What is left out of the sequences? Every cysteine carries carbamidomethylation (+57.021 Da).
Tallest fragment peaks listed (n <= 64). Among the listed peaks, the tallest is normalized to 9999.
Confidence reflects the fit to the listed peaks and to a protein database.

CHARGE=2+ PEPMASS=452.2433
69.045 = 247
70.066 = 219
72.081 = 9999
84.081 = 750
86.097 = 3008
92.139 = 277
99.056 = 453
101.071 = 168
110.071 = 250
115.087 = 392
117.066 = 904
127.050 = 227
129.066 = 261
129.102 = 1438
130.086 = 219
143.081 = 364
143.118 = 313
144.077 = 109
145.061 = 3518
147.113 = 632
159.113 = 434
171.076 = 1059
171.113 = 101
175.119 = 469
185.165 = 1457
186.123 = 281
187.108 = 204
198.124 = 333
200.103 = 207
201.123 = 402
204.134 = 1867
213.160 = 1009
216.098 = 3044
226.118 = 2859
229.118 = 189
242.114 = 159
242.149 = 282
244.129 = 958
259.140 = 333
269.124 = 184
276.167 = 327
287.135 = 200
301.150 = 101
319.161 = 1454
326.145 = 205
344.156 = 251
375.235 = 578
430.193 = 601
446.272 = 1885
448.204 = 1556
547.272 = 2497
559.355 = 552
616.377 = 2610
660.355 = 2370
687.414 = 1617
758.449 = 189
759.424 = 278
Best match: GSVLVEDGK - 0.99
Chemical formula: C38H66N10O15; Intensity explained: 68%; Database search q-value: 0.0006; Stretches of unproven order: G1-S2
Explained peaks: imm. V at 72.081 | imm. K-NH3 at 84.081 | imm. L/I at 86.097 | a2 at 117.066 | b2-H2O at 127.050 | y1-H2O at 129.102 | y1-NH3 at 130.086 | b2 at 145.061 | y1 at 147.113 | VL-CO internal at 185.165 | y2-H2O at 186.123 | y2-NH3 at 187.108 | VE-CO internal at 201.123 | y2 at 204.134 | VL internal at 213.160 | b3-H2O at 226.118 | VE internal at 229.118 | b3 at 244.129 | y3-H2O at 301.150 | y3 at 319.161 | y4-H2O at 430.193 | y4 at 448.204 | y5 at 547.272 | y6 at 660.355 | y7 at 759.424

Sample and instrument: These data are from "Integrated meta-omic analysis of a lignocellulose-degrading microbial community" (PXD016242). The peptides result from digestion with trypsin. MS instrument: Q Exactive | fragmentation: HCD.